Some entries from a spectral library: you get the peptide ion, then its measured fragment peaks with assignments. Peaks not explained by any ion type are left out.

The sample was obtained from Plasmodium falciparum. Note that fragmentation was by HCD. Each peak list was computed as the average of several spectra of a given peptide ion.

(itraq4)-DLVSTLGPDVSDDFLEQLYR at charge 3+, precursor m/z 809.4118
127.087/16 internal GP-CO
136.076/40 imm. Y
145.108/11 tag ion
155.082/16 internal GP
171.113/6 internal LG
175.119/39 y1
185.092/10 internal PD-CO
187.108/7 internal VS
203.067/7 internal SD
213.087/60 internal PD
215.139/9 internal TL
243.134/9 internal LE
258.109/10 internal EQ
260.137/22 b1
270.109/60 internal GPD
312.156/10 internal PDV
318.094/13 internal SDD
321.156/11 y2-NH3
338.183/43 y2
345.226/9 a2
369.178/8 internal GPDV
371.193/9 internal LEQ
373.221/48 b2
383.193/7 internal LGPD
444.295/24 a3
451.267/24 y3
472.290/100 b3
541.312/31 b4-H2O
559.323/26 b4
562.301/9 y4-NH3
579.326/47 y4
642.360/76 b5-H2O
660.371/33 b5
708.369/61 y5
745.459/7 a6
755.444/37 b6-H2O
773.455/22 b6
821.453/45 y6
830.477/37 b7
968.522/35 y7
1042.557/18 b9
1083.548/28 y8
1198.575/25 y9
1285.608/50 y10
1384.676/9 y11
Estimated probability: 99%

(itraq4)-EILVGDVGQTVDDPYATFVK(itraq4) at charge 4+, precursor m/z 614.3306
101.071/8 imm. Q
136.076/49 imm. Y
145.109/8 tag ion
173.057/5 internal GD
173.093/4 internal AT
173.129/23 internal TV-CO
185.093/5 internal DP-CO
186.088/12 internal GQ
187.109/4 internal DV-CO
201.124/14 internal TV
213.088/7 internal DP
215.104/5 internal DV
221.130/19 internal TF-CO
233.130/25 internal PY-CO
249.125/8 internal TF
261.125/14 internal PY
269.126/9 internal GQT-H2O
272.126/7 internal VGD
274.153/17 b1
285.157/8 internal VGQ
287.137/5 internal GQT
291.216/100 y1
328.116/5 internal DDP
330.131/5 internal VDD
332.162/10 internal PYA
359.243/4 a2
387.238/34 b2
390.285/96 y2
431.179/5 internal TVDD
472.328/11 a3
476.277/10 y7-H2O(2+)
500.323/77 b3
537.355/43 y3
571.397/4 a4
599.393/42 b4
638.404/38 y4
656.414/11 b5
691.431/11 y5-H2O
709.441/22 y5
771.442/91 b6
854.495/4 y6-H2O
870.511/17 b7
927.534/8 b8
951.549/7 y7-H2O
969.559/10 y7
Estimated probability: 99%

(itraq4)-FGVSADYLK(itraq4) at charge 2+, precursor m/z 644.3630
136.076/16 imm. Y
145.109/52 tag ion
264.183/8 a1
274.105/9 internal SAD
291.216/100 y1
292.178/14 b1
349.200/12 b2
404.300/35 y2
420.275/30 a3
437.168/3 internal SADY
448.269/25 b3
517.291/9 b4-H2O
535.302/9 b4
567.364/56 y3
588.328/4 b5-H2O
606.339/6 b5
635.359/4 p-H2O(2+)
682.392/12 y4
721.366/36 b6
753.429/12 y5
840.461/29 y6
856.435/4 a7
884.427/8 b7
939.529/4 y7
996.553/20 y8
Estimated probability: 99%

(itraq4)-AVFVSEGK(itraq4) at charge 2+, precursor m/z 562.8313
145.108/28 tag ion
188.150/13 a1
216.145/28 b1
287.219/9 a2
291.215/37 y1
315.215/38 b2
348.236/100 y2
434.289/37 a3
459.270/16 y3-H2O
462.283/53 b3
477.279/32 y3
546.301/10 y4-H2O
553.827/9 p-H2O(2+)
630.372/10 b5-H2O
645.369/6 y5-H2O
648.386/5 b5
663.379/83 y5
759.412/5 b6-H2O
777.429/6 b6
792.436/4 y6-H2O
810.448/68 y6
909.516/33 y7
Estimated probability: 99%